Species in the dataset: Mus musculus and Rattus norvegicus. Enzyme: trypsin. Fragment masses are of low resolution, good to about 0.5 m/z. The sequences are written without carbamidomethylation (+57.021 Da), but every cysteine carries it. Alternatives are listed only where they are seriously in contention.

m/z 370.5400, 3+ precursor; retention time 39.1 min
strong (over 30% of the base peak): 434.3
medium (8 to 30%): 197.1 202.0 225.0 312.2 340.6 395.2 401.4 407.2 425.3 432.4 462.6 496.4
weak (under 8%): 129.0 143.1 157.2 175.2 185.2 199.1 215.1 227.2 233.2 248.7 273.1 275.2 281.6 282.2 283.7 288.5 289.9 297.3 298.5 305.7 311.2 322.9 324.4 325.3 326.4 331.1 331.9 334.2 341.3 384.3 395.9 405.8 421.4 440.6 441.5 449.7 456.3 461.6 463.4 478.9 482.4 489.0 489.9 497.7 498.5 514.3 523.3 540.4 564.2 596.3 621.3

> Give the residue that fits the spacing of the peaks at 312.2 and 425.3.
gap=113.1; residue=leucine or isoleucine (L/I); residue mass=113.1

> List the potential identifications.
* EIGISNALHR (99%)

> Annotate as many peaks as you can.
175.2 y1, 225.0 b2-H2O, 305.7 y5++, 312.2 y2, 395.2 b4-H2O, 405.8 y7++, 407.2 y3-H2O, 425.3 y3, 434.3 y8++, 496.4 y4

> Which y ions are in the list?
y1, y2, y3, y4, y5, y7 and y8.

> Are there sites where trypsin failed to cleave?
Missed sites: 0.

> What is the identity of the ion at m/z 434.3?
Peak m/z 434.3 -> y8++: the last 8 residues (GISNALHR), charge 2+.